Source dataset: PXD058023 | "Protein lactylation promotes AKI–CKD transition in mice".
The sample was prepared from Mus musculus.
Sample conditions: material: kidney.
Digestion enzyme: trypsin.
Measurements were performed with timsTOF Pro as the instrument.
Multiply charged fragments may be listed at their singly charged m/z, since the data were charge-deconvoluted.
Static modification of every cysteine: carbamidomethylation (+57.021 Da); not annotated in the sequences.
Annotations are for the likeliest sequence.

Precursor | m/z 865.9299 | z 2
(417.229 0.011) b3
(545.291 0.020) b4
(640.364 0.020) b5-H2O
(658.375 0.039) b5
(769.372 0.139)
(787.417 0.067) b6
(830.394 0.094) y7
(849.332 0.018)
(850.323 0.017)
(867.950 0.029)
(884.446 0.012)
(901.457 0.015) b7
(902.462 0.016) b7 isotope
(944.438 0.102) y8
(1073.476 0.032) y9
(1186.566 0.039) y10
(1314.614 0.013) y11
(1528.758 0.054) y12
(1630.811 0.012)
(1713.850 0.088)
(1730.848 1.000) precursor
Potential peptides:
- TTK[hydroxyisobutyryl]QLENPQETAER (40%)
- another sequence or form (60%)
Precursor neutral mass: 1729.845 Da